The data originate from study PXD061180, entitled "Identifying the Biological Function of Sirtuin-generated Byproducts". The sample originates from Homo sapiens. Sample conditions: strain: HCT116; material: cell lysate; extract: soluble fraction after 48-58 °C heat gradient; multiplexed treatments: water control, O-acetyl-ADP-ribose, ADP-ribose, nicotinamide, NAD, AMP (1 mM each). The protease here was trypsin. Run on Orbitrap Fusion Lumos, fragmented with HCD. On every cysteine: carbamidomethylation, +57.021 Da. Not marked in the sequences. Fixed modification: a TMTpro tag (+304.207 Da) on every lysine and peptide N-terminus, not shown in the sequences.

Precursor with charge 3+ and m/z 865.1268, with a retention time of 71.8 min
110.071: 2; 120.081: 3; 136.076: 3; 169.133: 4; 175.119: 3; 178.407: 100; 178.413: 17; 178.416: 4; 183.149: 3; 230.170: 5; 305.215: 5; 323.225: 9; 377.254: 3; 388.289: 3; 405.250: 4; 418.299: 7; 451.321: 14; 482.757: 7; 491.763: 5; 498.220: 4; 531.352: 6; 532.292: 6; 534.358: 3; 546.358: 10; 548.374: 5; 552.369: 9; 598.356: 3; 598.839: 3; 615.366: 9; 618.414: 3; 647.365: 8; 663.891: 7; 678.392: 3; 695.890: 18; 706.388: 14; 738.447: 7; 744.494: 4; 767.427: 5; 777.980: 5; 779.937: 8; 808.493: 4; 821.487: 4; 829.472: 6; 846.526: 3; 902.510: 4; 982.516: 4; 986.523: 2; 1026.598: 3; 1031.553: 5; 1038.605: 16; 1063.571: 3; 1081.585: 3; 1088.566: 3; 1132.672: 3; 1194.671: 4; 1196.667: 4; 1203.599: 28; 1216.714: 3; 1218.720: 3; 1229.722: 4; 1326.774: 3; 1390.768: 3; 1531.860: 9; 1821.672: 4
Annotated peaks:
| m/z | ion |
|---|---|
| 451.321 | y1 +K |
| 552.369 | y2 +T |
| 738.447 | y3 +W |
| 986.523 | y5 +TM[Oxidation] |
| 1196.667 | y7 +PL |
| 598.839 | y7++ |
| 647.365 | y8++ +P |
| 1390.768 | y9 +P |
| 695.890 | y9++ |
| 418.299 | b1 +L |
| 546.358 | b2 +Q |
| 706.388 | b3 +C |
| 902.510 | b5 +PV |
| 1031.553 | b6 +E |
| 1088.566 | b7 +G |
| 1203.599 | b8 +D |
| 534.358 | y2-H2O |
| 821.487 | y4-CH4SO |
| 1132.672 | y7-CH4SO |
| 1229.722 | y8-CH4SO |
| 615.366 | y8-CH4SO++ |
| 1326.774 | y9-CH4SO |
| 663.891 | y9-CH4SO++ |
| 678.392 | a3 |
| 405.250 | int PPPL |
| 498.220 | int PVEGD |
| 305.215 | cleaved tag |
Best match: LQCPVEGDPPPLTM[Oxidation]WTK
Conf.: confident, 99%
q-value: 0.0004 | From protein: Fibroblast growth factor receptor-like 1 (FGFRL1, Q8N441) | Location: 49-65 | Measured neutral mass: 2592.359 Da